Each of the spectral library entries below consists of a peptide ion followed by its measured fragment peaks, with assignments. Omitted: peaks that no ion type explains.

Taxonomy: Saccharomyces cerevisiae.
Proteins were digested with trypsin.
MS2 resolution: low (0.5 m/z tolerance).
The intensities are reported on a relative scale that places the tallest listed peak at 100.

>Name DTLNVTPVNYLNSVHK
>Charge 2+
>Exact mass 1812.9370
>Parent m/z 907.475
#Ion m/z;INTENSITY;annotation
543.32;100;b5
444.25;75;b4
644.36;63;b6
1170.67;41;y10
312.20;23;b3-H2O
645.37;22;b6 M+1
526.29;22;b5-NH3
627.33;19;b6-NH3
636.38;18;y11++
1171.67;18;y10 M+1
898.52;15;precursor-H2O++
544.32;15;b5 M+1
515.32;13;a5
584.36;13;y5
445.25;12;b4 M+1
626.35;11;b6-H2O
799.48;10;y14++
525.30;8;b5-H2O
470.31;8;y4
1484.81;7;y13
723.40;6;b7-H2O
697.44;6;y6
742.93;6;y13++
1271.73;6;y11
END
Probability: 99%

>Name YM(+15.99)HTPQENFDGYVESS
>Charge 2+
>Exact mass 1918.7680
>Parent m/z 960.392
#Ion m/z;INTENSITY;annotation
750.34;100;b12++
322.16;90;y3
864.39;81;b14++
549.25;74;b4
799.87;72;b13++
421.23;51;y4
903.41;42;y8 or b7
774.36;42;b6
448.20;35;b3
641.32;26;y6
584.29;25;y5
757.36;23;b6-NH3
END
Probability: 98%

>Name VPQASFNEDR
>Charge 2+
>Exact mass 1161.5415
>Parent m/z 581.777
#Ion m/z;INTENSITY;annotation
532.28;100;y9++
838.41;64;y7
966.47;56;y8
767.37;44;y6
533.28;31;y4
839.41;28;y7 M+1
419.23;22;y3
483.75;20;y8++
967.47;16;y8 M+1
768.37;12;y6 M+1
523.28;10;y9-H2O++
680.34;10;y5
396.26;10;b4
384.24;8;y6++
988.47;8;b9
420.23;8;y3 M+1
483.29;6;b5
379.19;5;b4-NH3
515.28;5;y4-H2O
END
Probability: 99%

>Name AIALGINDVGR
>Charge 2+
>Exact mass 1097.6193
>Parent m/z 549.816
#Ion m/z;INTENSITY;annotation
730.42;100;y7
731.43;36;y7 M+1
560.32;30;y5
914.55;28;y9
673.40;14;y6
915.55;13;y9 M+1
331.25;12;y3
843.50;10;y8
426.31;10;b5
256.21;8;b3
561.32;7;y5 M+1
543.29;5;y5-NH3
341.30;5;a4
369.29;4;b4
446.28;4;y4
521.29;3;b6-H2O
313.24;3;y3-H2O
713.39;3;y7-NH3
232.18;3;y2
END
Probability: 99%